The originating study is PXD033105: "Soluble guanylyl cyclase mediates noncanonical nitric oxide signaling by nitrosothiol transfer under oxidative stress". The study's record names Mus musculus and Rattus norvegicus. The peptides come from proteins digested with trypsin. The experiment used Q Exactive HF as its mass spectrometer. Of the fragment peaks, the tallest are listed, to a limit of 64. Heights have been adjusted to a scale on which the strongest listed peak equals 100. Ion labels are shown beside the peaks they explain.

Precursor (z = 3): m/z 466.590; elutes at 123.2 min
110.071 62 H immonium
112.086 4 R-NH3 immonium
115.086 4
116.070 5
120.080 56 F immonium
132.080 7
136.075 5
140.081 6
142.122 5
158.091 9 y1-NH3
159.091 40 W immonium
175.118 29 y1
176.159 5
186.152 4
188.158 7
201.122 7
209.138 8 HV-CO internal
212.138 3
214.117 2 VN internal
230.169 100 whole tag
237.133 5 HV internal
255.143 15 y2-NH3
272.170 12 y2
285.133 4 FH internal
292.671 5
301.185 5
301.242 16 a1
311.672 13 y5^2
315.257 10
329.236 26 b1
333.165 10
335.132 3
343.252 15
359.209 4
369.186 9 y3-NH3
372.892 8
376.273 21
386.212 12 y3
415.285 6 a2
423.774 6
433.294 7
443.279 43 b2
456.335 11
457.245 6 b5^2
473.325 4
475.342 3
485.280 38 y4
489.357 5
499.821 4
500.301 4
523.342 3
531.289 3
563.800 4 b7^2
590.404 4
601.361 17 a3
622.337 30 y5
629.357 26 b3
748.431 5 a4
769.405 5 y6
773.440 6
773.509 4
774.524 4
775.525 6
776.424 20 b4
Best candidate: (tmt)-VNWFHVNPR (very high)
Formula: C63[13C]4H97N18[15N]O14; Matched intensity: 75%; Cleavages seen: 8 of 8; Order not shown by the fragments: none